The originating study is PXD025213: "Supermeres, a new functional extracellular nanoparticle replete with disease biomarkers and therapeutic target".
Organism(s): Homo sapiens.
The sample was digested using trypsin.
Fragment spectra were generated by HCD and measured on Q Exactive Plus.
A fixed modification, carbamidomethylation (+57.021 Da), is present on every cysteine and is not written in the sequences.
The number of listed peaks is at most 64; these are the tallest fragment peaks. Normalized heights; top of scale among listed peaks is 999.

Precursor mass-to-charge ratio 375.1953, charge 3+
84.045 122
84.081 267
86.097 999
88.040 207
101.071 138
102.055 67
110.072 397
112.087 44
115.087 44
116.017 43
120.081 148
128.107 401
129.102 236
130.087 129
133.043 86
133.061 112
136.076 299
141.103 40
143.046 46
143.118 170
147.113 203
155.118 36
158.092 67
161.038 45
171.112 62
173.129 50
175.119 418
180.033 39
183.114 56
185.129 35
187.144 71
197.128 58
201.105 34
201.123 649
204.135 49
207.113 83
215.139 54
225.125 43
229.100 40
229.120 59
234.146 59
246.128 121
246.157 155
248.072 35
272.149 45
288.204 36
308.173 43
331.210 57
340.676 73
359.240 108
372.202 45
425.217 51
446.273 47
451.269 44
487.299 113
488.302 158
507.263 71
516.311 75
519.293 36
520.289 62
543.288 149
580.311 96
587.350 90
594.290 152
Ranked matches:
1. CLAVHPDGVR [0.90]
Modified residues: only the fixed ones; Elemental formula: C47H78N16O14S; Explained intensity: 34%; Neutral mass: 1122.564 Da; Order not shown by the fragments: C1-V4, P6-D7, G8-V9
Peak labels: 175.119 y1 | 331.210 y3 | 543.288 y5 | 272.149 y5++ | 340.676 y6++ | 158.092 y1-NH3 | 133.043 a1 | 246.128 a2 | 308.173 int. AVH | 86.097 imm(L/I) | 88.040 imm(D) | 110.072 imm(H) | 112.087 imm(R-NH3)